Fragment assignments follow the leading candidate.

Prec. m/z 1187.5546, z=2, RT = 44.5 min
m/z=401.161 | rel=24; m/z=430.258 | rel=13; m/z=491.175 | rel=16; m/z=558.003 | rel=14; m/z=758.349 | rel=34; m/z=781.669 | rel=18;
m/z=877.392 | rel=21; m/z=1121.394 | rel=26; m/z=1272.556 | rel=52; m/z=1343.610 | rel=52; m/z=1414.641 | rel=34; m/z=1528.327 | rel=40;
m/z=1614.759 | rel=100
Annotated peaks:
1614.759 → y14
1343.610 → y11
1272.556 → y10
758.349 → y5
1414.641 → y12
401.161 → b4
Sequences that fit: {"GIDDIM[Oxidation]VSLAANDGIDWFDYK": 0.90}
PTMs: oxidation on M6 | Chemical formula: C106H156N24O36S | Calculated mass: 2373.0835 Da | Intensity explained: 66% | Order not shown by the fragments: G1-D4, I5-V7, S8-L9, N12-D16, W17-K21

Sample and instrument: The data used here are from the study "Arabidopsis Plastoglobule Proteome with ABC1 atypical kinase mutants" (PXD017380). The biological material was derived from Arabidopsis thaliana. Sample conditions: strain: Col-0; time: 2.5 weeks growth; medium: soil, 16 hour photoperiod. The digesting enzyme was trypsin. Acquisition instrument: Q Exactive.